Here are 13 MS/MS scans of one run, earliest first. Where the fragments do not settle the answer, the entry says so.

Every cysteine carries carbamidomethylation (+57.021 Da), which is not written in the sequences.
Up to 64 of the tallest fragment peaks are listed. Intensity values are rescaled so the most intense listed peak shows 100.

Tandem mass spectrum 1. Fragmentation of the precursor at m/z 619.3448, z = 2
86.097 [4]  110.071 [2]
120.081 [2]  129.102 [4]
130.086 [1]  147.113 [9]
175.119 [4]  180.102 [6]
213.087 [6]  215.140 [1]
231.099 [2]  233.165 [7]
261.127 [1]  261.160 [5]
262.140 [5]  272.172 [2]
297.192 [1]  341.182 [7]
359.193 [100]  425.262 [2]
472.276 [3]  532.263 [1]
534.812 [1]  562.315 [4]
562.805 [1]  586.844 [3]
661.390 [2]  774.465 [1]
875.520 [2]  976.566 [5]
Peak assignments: 175.119 (y1 +R), 425.262 (y3 +HL), 562.315 (y4 +H), 661.390 (y5 +V), 774.465 (y6 +L), 875.520 (y7 +T), 976.566 (y8 +T), 261.127 (b2 +IM[+15.9949]), 586.844 (precursor-CH4SO++), 86.097 (imm. L/I), 110.071 (imm. H)
Ranking:
#1 IM[+15.9949]TTLVHHLR at M+1: strong
Protein match: 3-ketoacyl-CoA thiolase (Thiolase I, acetyl-CoA transferase), in complex with FadB (fadA, Q0REJ4) | Residues: 334-343

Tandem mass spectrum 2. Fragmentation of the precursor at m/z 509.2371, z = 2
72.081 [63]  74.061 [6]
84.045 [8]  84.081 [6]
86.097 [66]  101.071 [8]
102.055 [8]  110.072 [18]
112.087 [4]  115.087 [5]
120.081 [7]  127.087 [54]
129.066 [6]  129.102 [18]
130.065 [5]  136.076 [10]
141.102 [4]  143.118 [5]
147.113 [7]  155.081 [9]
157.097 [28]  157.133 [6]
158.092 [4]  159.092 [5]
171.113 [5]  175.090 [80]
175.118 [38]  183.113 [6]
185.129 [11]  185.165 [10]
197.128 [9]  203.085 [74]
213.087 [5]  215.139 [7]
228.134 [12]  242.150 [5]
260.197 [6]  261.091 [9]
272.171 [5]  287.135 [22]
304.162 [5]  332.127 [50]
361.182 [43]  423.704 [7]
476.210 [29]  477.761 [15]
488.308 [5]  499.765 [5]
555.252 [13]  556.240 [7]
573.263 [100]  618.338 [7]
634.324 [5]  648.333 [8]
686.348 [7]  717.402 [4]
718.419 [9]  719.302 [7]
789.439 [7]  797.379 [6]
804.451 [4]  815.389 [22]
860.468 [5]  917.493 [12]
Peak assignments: 175.118 (y1 +R), 304.162 (y2 +E), 361.182 (y3 +G), 476.210 (y4 +N[+0.9840]), 573.263 (y5 +P), 287.135 (y5++), 686.348 (y6 +L), 815.389 (y7 +E), 203.085 (b2 +AM), 332.127 (b3 +E), 158.092 (y1-NH3), 555.252 (y5-H2O), 556.240 (y5-NH3), 797.379 (y7-H2O), 175.090 (a2), 213.087 (internal PN[+0.9840]), 261.091 (internal ME), 84.045 (imm. E-H2O), 86.097 (imm. L/I), 102.055 (imm. E), 112.087 (imm. R-NH3)
Ranking:
#1 AMELPN[+0.9840]GER: very strong
Protein match: Xaa-Pro aminopeptidase (pepP, Q0RDZ5) | Residues: 190-198

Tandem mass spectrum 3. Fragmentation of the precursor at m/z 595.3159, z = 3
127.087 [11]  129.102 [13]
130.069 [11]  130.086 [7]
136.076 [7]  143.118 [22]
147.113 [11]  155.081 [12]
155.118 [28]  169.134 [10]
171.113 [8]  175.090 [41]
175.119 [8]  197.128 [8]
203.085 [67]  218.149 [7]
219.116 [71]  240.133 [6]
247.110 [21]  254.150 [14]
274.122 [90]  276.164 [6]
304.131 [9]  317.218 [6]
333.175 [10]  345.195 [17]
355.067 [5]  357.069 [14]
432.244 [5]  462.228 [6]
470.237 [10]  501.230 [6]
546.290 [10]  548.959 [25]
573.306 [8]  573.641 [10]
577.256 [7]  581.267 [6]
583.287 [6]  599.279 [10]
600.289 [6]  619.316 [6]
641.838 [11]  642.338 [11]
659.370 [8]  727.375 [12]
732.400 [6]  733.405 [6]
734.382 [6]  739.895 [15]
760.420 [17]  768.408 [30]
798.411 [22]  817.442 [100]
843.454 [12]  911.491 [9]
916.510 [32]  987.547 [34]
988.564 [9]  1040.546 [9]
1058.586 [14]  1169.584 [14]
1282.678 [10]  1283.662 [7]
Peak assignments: 147.113 (y1 +K), 333.175 (y3 +GE), 470.237 (y4 +H), 599.279 (y5 +E), 727.375 (y6 +K), 798.411 (y7 +A), 911.491 (y8 +I), 1040.546 (y9 +E), 1169.584 (y10 +E), 1282.678 (y11 +L), 641.838 (y11++), 739.895 (y13++ +PV), 768.408 (y14++ +G), 247.110 (b2 +M[+15.9949]V), 304.131 (b3 +G), 129.102 (y1-H2O), 130.086 (y1-NH3), 130.069 (y2-NH3++), 581.267 (y5-H2O), 240.133 (b3-CH4SO), 219.116 (a2), 573.306 (precursor-CH4SO+++), 254.150 (internal VGP), 573.641 (precursor-CH4SO+++ 13C), 642.338 (y11++ 13C)
Ranking:
#1 M[+15.9949]VGPVLEEIAKEHGEK at M+2: strong
Protein match: Thioredoxin (trxA, Q0RAP5) | Residues: 37-52

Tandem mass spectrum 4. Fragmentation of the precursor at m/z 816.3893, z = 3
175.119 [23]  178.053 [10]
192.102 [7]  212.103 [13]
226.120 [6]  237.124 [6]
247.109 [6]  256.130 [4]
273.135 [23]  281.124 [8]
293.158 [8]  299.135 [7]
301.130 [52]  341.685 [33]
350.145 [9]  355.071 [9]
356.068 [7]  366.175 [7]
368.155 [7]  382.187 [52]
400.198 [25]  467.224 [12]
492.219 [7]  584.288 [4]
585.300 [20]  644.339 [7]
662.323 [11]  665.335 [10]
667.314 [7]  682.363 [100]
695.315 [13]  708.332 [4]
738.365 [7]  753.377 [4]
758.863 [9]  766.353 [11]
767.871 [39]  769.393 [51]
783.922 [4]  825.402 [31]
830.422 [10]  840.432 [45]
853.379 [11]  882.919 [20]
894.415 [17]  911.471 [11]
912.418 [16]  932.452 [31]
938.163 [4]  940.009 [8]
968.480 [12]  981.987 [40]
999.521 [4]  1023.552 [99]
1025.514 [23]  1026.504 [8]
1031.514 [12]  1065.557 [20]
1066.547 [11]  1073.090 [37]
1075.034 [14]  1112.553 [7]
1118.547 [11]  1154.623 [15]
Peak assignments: 175.119 (y1 +R), 293.158 (y7++), 682.363 (y8 +P), 341.685 (y8++), 769.393 (y9 +S), 840.432 (y10 +A), 911.471 (y11 +A), 968.480 (y12 +G), 1025.514 (y13 +G), 1112.553 (y14 +S), 662.323 (y17++ +PGG), 767.871 (y20++ +PGG), 912.418 (b10), 665.335 (y8-NH3), 758.863 (y20-H2O++), 467.224 (b6-H2O), 708.332 (b9-H2O), 894.415 (b10-H2O), 212.103 (internal GGP), 256.130 (internal ASP), 299.135 (internal GGPS), 366.175 (internal PGGPG)
Ranking:
#1 VGAEAGGPSWPGGPGGSGGAASPPGGAGAR at M+1: strong
Protein match: Serine/threonine protein kinase (FRAAL1583, Q0RQD7) | Residues: 379-408

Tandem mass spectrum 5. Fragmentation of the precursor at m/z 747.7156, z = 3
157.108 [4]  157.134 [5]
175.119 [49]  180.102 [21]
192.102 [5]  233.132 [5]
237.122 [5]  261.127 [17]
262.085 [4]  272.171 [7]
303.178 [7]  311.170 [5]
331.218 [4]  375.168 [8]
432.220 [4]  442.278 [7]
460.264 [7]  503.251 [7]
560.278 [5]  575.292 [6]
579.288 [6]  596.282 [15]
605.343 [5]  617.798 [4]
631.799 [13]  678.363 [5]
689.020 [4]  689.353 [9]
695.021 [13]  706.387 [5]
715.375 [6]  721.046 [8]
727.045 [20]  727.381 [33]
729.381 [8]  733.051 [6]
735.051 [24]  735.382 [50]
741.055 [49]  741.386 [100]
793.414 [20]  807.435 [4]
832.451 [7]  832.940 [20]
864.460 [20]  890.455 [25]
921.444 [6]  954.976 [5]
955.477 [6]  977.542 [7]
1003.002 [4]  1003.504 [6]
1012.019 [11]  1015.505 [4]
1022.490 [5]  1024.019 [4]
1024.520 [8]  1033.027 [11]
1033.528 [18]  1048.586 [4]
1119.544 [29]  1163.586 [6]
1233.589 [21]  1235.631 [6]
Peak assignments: 175.119 (y1 +R), 442.278 (y4 +PLG), 605.343 (y5 +Y), 303.178 (y5++), 706.387 (y6 +T), 793.414 (y7 +S), 864.460 (y8 +A), 977.542 (y9 +L), 1048.586 (y10 +A), 1163.586 (y11 +D), 261.127 (b2 +M[+15.9949]L), 503.251 (b9++), 596.282 (b11++ +AD), 631.799 (b12++ +A), 1033.027 (b20++), 157.108 (y1-H2O), 689.353 (y6-NH3), 1024.019 (b20-H2O++), 233.132 (a2), 741.055 (precursor-H2O+++), 741.386 (precursor-NH3+++), 1024.520 (b20-H2O++ 13C), 1033.528 (b20++ 13C)
Ranking:
#1 M[+15.9949]LGHLTHAQADALASTYPLGR at M+2: very strong
Protein match: Oxidoreductase short-chain dehydrogenase/reductase (FRAAL5293, Q0RF25) | Residues: 227-247

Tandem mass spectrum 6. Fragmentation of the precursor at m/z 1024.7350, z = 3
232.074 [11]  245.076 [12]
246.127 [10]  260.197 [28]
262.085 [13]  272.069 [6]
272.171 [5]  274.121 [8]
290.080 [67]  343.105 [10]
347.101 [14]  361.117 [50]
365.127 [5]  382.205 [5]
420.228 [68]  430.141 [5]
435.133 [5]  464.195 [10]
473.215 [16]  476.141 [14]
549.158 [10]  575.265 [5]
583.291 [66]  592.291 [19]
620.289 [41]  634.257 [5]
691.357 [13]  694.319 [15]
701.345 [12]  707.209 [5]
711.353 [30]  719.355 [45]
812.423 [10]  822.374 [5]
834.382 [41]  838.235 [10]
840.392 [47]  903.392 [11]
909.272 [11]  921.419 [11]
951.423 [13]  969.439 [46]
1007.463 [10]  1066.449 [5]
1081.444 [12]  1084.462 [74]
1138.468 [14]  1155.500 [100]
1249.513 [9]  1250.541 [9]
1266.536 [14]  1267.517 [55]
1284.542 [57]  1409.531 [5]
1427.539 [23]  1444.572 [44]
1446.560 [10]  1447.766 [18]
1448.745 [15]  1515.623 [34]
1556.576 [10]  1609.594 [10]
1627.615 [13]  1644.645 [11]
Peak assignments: 260.197 (y2 +LK), 420.228 (y3 +C), 583.291 (y4 +Y), 711.353 (y5 +Q), 840.392 (y6 +E), 969.439 (y7 +E), 1084.462 (y8 +D), 1155.500 (y9 +A), 1284.542 (y10 +E), 1444.572 (y11 +C), 1644.645 (y13 +EA), 473.215 (b5), 620.289 (b6 +F), 719.355 (b7 +V), 834.382 (b8 +D), 921.419 (b9 +S), 1081.444 (b10 +C), 1138.468 (b11 +G), 1267.517 (b12 +E), 1427.539 (b13 +C), 1556.576 (b14 +E), 1627.615 (b15 +A), 694.319 (y5-NH3), 822.374 (y6-H2O), 951.423 (y7-H2O), 1066.449 (y8-H2O), 1266.536 (y10-H2O), 634.257 (y10-NH3++), 701.345 (b7-H2O), 1409.531 (b13-H2O), 592.291 (a6), 691.357 (a7), 232.074 (internal AC), 245.076 (internal DE), 246.127 (internal CL-CO), 262.085 (internal EC-CO), 272.069 (internal EC-H2O), 274.121 (internal CL), 290.080 (internal EC), 343.105 (internal CEA-H2O), 347.101 (internal CGE), 361.117 (internal CEA), 365.127 (internal GCF), 464.195 (internal VGCF), 476.141 (internal GECE)
Ranking:
#1 VGVGCFVDSCGECEACEADEEQYCLK at M+1: very strong
Protein match: alcohol dehydrogenase (NADP(+)) (adhA, Q0RJ18) | Residues: 85-110

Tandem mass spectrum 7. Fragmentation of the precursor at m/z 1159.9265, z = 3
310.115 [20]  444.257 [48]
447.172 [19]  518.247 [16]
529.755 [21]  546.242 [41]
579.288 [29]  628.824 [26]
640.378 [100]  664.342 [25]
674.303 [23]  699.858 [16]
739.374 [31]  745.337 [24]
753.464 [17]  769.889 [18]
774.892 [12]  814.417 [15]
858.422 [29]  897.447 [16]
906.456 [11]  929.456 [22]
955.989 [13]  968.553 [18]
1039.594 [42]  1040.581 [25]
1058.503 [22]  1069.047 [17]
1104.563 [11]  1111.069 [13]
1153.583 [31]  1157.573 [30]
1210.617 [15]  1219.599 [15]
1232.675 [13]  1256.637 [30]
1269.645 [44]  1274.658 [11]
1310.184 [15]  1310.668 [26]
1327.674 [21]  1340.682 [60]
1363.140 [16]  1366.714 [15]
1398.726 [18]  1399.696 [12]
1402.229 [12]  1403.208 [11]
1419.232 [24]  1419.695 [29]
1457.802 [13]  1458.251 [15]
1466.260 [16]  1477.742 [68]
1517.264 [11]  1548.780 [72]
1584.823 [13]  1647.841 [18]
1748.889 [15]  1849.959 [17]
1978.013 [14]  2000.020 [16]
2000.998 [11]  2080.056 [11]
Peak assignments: 444.257 (y4), 640.378 (y6 +PV), 753.464 (y7 +I), 968.553 (y9 +SQ), 1039.594 (y10 +A), 1269.645 (y12 +DD), 1340.682 (y13 +A), 1477.742 (y14 +H), 739.374 (y14++), 1548.780 (y15 +A), 774.892 (y15++), 1647.841 (y16 +V), 1748.889 (y17 +T), 1849.959 (y18 +T), 1978.013 (y20 +GA), 1111.069 (y23++ +AAT), 1274.658 (y26++ +EVV), 1310.184 (y27++ +A), 1366.714 (y28++ +L), 1402.229 (y29++ +A), 1466.260 (y30++ +Q), 310.115 (b3 +HGD), 447.172 (b4 +H), 546.242 (b5 +V), 674.303 (b6 +Q), 745.337 (b7 +A), 858.422 (b8 +L), 929.456 (b9 +A), 1058.503 (b10 +E), 529.755 (b10++), 1157.573 (b11 +V), 579.288 (b11++), 1256.637 (b12 +V), 628.824 (b12++), 1327.674 (b13 +A), 664.342 (b13++), 1398.726 (b14 +A), 699.858 (b14++), 814.417 (b17++ +TGA), 2000.020 (b21), 1069.047 (b22++ +H), 1104.563 (b23++ +A), 1219.599 (b25++ +DD), 1517.264 (b31++), 769.889 (b16-H2O++), 906.456 (b19-H2O++), 955.989 (b20-H2O++), 518.247 (a5), 1153.583 (precursor-H2O+++)
Ranking:
#1 HGDHVQALAEVVAATGATTVAHADDASQIPVPTAR at M+1: very strong
Protein match: Zn-dependent hydrolase (FRAAL4596, Q0RGZ7) | Residues: 91-125

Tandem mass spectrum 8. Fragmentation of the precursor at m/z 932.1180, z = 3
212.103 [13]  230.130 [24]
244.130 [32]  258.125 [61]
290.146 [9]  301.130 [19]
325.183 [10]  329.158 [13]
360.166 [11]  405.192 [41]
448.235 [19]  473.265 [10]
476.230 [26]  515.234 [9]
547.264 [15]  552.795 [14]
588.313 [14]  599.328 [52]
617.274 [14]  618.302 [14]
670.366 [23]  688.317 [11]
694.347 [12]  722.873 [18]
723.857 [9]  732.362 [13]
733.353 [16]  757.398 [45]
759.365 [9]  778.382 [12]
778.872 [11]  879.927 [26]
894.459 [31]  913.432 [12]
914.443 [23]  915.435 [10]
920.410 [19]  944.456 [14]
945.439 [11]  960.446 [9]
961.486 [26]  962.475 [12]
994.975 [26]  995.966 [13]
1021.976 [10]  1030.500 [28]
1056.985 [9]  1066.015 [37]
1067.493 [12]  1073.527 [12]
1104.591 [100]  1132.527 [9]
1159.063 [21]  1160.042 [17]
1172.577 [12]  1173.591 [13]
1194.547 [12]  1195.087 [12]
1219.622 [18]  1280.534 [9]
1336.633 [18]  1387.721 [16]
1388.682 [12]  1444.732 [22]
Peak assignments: 599.328 (y7), 670.366 (y8 +A), 757.398 (y9 +S), 894.459 (y10 +H), 1104.591 (y12 +PL), 552.795 (y12++), 1219.622 (y13 +D), 1387.721 (y15 +PA), 1444.732 (y16 +G), 722.873 (y16++), 879.927 (y19++ +GEQ), 944.456 (y20++ +E), 994.975 (y21++ +T), 1030.500 (y22++ +A), 1066.015 (y23++ +A), 1159.063 (y24++ +W), 258.125 (b2 +WA), 405.192 (b3 +F), 476.230 (b4 +A), 733.353 (b6 +WA), 778.382 (y17-NH3++), 1021.976 (y22-NH3++), 230.130 (a2), 448.235 (a4), 244.130 (internal AAT)
Ranking:
#1 WAFAWAATEGEQGPADPLHSAPAGAGAR at M+2: very strong
Protein match: Biotin-dependent 3-methylcrotonyl-coenzyme A carboxylase alpha1 subunit (accC, Q0RN96) | Residues: 760-787

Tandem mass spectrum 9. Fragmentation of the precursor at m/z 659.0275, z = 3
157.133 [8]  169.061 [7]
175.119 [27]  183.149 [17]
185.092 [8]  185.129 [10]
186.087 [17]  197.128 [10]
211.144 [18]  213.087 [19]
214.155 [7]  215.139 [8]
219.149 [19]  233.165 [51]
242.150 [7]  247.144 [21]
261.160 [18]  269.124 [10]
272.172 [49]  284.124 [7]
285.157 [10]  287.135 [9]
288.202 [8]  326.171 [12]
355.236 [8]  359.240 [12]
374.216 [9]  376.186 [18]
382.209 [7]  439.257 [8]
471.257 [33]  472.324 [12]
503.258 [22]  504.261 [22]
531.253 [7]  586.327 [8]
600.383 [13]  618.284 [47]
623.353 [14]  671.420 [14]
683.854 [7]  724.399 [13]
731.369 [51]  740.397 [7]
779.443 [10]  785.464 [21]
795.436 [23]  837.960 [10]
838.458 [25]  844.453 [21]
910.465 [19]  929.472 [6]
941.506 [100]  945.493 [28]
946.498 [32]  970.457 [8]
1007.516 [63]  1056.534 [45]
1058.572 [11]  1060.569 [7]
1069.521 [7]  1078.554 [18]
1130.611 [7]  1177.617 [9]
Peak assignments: 175.119 (y1 +R), 288.202 (y2 +L), 623.353 (y5 +SFT), 724.399 (y6 +T), 795.436 (y7 +A), 910.465 (y8 +D), 1007.516 (y9 +P), 504.261 (y9++), 1078.554 (y10 +A), 1177.617 (y11 +V), 186.087 (b2 +GQ), 287.135 (b3 +T), 169.061 (b2-NH3), 269.124 (b3-H2O), 382.209 (b4-H2O), 779.443 (b9-H2O), 242.150 (internal IAG), 284.124 (internal APD), 285.157 (internal AGGV), 355.236 (internal LIAG)
Ranking:
#1 GQTLIAGGVVAPDATSFTLR at M+1: very strong
Protein match: THAP4-like heme-binding domain-containing protein (FRAAL3254, Q0RKQ7) | Residues: 124-143

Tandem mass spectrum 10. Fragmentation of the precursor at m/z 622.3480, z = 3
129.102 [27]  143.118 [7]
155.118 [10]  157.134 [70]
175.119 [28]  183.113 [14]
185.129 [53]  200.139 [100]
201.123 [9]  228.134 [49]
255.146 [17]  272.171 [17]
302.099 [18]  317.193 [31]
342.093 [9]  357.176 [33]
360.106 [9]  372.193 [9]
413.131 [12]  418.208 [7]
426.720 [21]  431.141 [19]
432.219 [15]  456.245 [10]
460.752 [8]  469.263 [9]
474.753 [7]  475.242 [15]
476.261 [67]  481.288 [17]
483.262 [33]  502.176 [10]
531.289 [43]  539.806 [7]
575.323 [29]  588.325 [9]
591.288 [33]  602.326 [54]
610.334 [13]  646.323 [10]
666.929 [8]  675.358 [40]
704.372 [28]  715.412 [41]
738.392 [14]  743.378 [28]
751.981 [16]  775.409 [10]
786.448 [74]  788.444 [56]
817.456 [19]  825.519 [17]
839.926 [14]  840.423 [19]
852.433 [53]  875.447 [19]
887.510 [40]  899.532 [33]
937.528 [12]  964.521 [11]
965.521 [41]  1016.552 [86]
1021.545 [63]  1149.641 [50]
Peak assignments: 175.119 (y1 +R), 317.193 (y3 +AA), 432.219 (y4 +D), 531.289 (y5 +V), 602.326 (y6 +A), 715.412 (y7 +L), 786.448 (y8 +A), 899.532 (y9 +L), 481.288 (b5), 610.334 (b6 +E), 738.392 (b7 +Q), 852.433 (b8 +N), 426.720 (b8++), 965.521 (b9 +L), 483.262 (b9++), 539.806 (b10++ +L), 1149.641 (b11 +A), 575.323 (b11++), 817.456 (y16-NH3++), 418.208 (b8-NH3++), 474.753 (b9-NH3++), 937.528 (a9), 357.176 (internal AVDA)
Ranking:
#1 RGPGLEQNLLALAVDAAR at M+1: strong
Protein match: methylmalonyl-CoA mutase (mutB, Q0RFZ8) | Residues: 523-540

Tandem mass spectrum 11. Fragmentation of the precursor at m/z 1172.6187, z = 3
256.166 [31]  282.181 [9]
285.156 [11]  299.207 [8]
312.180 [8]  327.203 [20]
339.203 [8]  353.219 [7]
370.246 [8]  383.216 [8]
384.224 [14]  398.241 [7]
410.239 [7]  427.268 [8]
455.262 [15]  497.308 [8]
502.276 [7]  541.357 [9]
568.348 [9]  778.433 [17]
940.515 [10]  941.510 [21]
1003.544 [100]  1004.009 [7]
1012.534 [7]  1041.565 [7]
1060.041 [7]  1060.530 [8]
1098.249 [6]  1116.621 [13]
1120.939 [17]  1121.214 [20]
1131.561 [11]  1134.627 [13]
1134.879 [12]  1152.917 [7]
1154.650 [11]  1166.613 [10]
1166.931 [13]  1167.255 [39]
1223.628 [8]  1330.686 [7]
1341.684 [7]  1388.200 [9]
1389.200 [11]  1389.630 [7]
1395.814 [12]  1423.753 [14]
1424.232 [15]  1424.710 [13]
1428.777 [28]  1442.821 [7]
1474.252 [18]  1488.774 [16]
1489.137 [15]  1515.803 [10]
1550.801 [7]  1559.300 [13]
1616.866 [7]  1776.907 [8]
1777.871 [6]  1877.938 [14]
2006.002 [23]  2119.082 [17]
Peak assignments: 312.180 (y2 +HR), 383.216 (y3 +A), 778.433 (y7), 1003.544 (y10 +PGA), 502.276 (y10++), 1116.621 (y11 +I), 1428.777 (y14 +PSQ), 1515.803 (y15 +S), 1616.866 (y16 +T), 1776.907 (y17 +C), 1877.938 (y18 +T), 2006.002 (y20 +GA), 2119.082 (y21 +I), 1060.041 (y21++), 1223.628 (y24++ +DLV), 1330.686 (y26++ +TI), 1388.200 (y27++ +D), 1423.753 (y28++ +A), 1474.252 (y29++ +T), 1559.300 (y31++ +GL), 256.166 (b3 +ALA), 327.203 (b4 +A), 398.241 (b5 +A), 455.262 (b6 +G), 568.348 (b7 +L), 1550.801 (y31-NH3++), 299.207 (a4), 370.246 (a5), 427.268 (a6), 1166.613 (precursor-NH3+++), 339.203 (internal QIP), 410.239 (internal PQIA)
Ranking:
#1 ALAAAGLTADTIDLVIGATCTSPSQIPGAGPQIAHR at M+1: very strong
Protein match: 3-oxoacyl-[acyl-carrier-protein] synthase III acetylCoA ACP transacylase (fabH, Q0RE13) | Residues: 58-93

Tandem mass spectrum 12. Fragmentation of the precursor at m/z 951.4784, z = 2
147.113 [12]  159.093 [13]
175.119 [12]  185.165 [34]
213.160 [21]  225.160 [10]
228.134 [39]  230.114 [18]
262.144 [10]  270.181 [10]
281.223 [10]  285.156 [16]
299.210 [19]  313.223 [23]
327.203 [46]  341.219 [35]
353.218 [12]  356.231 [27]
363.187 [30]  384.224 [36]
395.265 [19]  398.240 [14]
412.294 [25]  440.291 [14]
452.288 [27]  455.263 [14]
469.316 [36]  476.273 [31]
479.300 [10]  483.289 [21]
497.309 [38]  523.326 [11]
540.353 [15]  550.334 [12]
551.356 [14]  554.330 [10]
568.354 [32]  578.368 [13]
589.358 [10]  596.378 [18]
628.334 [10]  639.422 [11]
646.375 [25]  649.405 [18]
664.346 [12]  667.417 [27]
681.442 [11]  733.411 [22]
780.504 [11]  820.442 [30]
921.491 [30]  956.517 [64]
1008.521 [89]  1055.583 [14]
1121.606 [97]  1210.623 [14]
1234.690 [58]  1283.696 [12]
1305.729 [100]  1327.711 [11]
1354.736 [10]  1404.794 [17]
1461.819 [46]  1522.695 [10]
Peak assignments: 175.119 (y1 +R), 956.517 (y9), 1055.583 (y10 +V), 1283.696 (y12 +DL), 1354.736 (y13 +A), 230.114 (b2 +QT), 159.093 (imm. W)
Ranking:
#1 QTMWADLVPAIQAATER at M+1: very weak
#2 Q[+0.9840]TMWADLVPAIQAATER: very weak
A deamidated peptide is hard to tell from a heavier isotope of the unmodified one.

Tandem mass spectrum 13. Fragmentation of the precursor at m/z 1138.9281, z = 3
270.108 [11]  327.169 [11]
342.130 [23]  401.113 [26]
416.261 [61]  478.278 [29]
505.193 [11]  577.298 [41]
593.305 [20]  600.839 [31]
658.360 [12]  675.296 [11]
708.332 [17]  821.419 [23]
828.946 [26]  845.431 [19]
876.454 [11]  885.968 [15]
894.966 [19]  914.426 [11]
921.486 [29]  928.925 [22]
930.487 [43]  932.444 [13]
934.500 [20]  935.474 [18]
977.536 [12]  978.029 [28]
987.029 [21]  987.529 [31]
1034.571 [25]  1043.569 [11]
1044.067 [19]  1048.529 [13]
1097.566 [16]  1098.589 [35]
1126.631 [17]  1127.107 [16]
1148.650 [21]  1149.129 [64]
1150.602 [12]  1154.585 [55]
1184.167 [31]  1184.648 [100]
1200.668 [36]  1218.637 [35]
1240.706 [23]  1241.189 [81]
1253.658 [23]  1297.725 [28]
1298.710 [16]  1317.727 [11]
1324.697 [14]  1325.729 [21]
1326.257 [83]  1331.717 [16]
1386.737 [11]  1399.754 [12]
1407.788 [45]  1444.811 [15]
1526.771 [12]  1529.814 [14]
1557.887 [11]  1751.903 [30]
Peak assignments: 416.261 (y4), 1200.668 (y11), 600.839 (y11++), 658.360 (y12++ +N[+0.9840]), 828.946 (y15++ +PML), 885.968 (y16++ +N), 921.486 (y17++ +A), 978.029 (y18++ +I), 1034.571 (y19++ +I), 1098.589 (y20++ +Q), 1149.129 (y21++ +T), 1184.648 (y22++ +A), 1241.189 (y23++ +L), 1297.725 (y24++ +L), 1326.257 (y25++ +G), 1407.788 (y26++ +Y), 1529.814 (y28++ +DE), 932.444 (b9), 1126.631 (y10-NH3), 1317.727 (y25-NH3++), 914.426 (b9-H2O), 342.130 (internal PDE), 505.193 (internal PDEY)
Ranking:
#1 LGSPDEYGLLATQIIANPMLN[+0.9840]GETIRLDGAIR at M+2: strong
Protein match: Oxidoreductase (FRAAL4779, Q0RGG7) | Residues: 218-249

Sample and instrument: Organism of origin: Frankia alni ACN14a. Proteins briefly run into SDS-PAGE, excised as a single band, trypsin-digested; peptides analysed by nanoLC-MS/MS on a Q Exactive HF. Conditions of this sample: strain: ACN14a. The digesting enzyme was trypsin.